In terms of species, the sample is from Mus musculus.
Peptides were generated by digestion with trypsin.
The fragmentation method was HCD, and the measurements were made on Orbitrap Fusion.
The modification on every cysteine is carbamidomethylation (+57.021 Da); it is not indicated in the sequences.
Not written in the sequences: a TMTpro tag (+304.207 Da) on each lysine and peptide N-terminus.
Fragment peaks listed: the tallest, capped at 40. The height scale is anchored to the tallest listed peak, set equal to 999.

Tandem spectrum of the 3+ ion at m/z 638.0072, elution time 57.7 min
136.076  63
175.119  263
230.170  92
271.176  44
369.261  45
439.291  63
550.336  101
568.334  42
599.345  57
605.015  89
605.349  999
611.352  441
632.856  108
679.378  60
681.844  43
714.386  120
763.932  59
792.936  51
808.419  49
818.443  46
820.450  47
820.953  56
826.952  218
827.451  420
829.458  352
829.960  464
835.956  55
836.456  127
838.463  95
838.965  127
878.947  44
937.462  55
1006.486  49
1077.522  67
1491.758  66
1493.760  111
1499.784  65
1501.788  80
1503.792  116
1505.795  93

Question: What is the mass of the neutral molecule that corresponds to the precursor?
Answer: Computed: 1911.000 Da. Method: (m/z − 1.00728) × 3.

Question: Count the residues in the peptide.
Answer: 10 amino acid residues.

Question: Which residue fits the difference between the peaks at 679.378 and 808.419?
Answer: The two peaks differ by 129.041; this matches glutamate (E), residue mass 129.043.

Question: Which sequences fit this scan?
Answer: KAS[Phospho]EEEYVIR - confident, 99%

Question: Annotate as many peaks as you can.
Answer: 605.349 (p-H3PO4+++); 175.119 (y1+); 714.386 (b7-H3PO4++); 632.856 (b6-H3PO4++); 550.336 (y4+); 1077.522 (y9-H3PO4+); 439.291 (b3-H3PO4++); 136.076 (imm(Y)); 679.378 (y5+); 937.462 (y7+); 1006.486 (y8-H3PO4+); 808.419 (y6+); 369.261 (b1++); 271.176 (y2-NH3+); 681.844 (b6++); 568.334 (b5-H3PO4++)

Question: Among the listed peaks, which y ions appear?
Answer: y1, y4, y5, y6 and y7.

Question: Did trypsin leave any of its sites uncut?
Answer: Yes: after K1 (1 in all).

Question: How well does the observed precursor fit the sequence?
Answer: Error in ppm: -0.1 (calculated m/z 638.0073).

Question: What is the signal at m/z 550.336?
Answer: The ion y4+ accounts for m/z 550.336: the last 4 residues (YVIR), charge 1+.